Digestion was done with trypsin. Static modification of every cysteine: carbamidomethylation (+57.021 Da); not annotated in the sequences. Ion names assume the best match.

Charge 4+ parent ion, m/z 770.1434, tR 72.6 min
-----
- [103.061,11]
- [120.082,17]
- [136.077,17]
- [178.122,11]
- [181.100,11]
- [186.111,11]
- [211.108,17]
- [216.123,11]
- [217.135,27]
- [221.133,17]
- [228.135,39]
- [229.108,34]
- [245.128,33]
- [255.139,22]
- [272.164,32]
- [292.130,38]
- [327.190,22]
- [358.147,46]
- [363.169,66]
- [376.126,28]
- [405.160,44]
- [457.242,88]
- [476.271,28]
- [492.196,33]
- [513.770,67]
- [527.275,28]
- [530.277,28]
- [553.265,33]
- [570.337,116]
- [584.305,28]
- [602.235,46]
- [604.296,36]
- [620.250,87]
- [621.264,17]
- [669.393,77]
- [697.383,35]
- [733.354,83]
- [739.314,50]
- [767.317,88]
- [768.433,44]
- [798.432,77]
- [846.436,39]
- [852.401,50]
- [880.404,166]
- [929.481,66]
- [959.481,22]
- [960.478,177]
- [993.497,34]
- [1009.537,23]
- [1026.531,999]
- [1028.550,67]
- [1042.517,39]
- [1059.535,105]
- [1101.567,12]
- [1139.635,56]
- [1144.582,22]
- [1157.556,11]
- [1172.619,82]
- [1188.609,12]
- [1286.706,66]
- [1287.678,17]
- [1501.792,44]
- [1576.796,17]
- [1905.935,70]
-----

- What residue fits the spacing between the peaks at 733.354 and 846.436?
  A difference of 113.082 is observed; it matches leucine or isoleucine (L/I), residue mass 113.084.

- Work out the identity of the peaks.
  570.337: y(5)
669.393: y(6)
798.432: y(7)
929.481: y(8)
1026.531: y(9)
513.770: y(9)^2+
1139.635: y(10)
1286.706: y(11)
1501.792: y(13)
1905.935: y(16)
292.130: b(2)
363.169: b(3)
733.354: b(7)
846.436: b(8)
960.478: b(9)
1059.535: b(10)
1172.619: b(11)
1576.796: b(14)
1042.517: b(10)-NH3
217.135: internal PF-CO
228.135: internal LN
245.128: internal PF
376.126: internal CSQ
405.160: internal PFC
620.250: internal PFCSQ
767.317: internal PFCSQF
120.082: immonium F
136.077: immonium Y

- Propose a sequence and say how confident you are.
  YQALGAELNVLPFCSQFIPMEVINAPR
Estimated probability: 99%

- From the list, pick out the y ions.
  y5, y6, y7, y8, y9, y10, y11, y13 and y16.

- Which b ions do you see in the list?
  b2, b3, b7, b8, b9, b10, b11 and b14.

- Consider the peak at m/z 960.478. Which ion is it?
  m/z 960.478 is b(9): the first 9 residues (YQALGAELN), charge 1+.